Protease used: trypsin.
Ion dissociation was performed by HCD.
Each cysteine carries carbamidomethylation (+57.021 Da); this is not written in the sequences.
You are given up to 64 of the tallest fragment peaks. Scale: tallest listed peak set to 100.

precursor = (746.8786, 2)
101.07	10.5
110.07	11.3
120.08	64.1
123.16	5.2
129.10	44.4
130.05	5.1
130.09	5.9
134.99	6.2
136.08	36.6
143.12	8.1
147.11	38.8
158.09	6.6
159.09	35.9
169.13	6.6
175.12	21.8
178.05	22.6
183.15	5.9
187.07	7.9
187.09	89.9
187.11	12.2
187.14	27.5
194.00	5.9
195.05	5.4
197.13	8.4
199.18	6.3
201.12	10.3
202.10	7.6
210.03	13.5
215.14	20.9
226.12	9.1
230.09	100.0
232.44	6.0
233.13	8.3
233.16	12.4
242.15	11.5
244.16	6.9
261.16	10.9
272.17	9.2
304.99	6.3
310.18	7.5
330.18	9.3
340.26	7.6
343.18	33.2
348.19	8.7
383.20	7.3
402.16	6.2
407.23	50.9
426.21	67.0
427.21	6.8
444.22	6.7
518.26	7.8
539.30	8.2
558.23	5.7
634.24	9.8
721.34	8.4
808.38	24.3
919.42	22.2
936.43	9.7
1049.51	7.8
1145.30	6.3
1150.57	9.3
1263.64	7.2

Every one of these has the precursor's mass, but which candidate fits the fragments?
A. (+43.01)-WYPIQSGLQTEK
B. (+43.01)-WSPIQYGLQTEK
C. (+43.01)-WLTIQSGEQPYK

It is C, (+43.01)-WLTIQSGEQPYK. b and y ions with a match: 3 for A, 3 for B and 11 for C.

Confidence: 99%
Fragment annotation: [(147.11, "y1"), (310.18, "y2"), (407.23, "y3"), (721.34, "y6"), (808.38, "y7"), (936.43, "y8"), (1049.51, "y9"), (1150.57, "y10"), (1263.64, "y11"), (230.09, "b1"), (343.18, "b2"), (444.22, "b3"), (129.10, "y1-H2O"), (130.09, "y1-NH3"), (518.26, "y4-NH3"), (919.42, "y8-NH3"), (426.21, "b3-H2O"), (539.30, "b4-H2O"), (202.10, "a1"), (187.07, "int GE"), (187.14, "int LT-CO"), (197.13, "int LT-H2O"), (215.14, "int LT"), (226.12, "int QP"), (242.15, "int IQ"), (101.07, "Q immonium"), (136.08, "Y immonium"), (159.09, "W immonium")]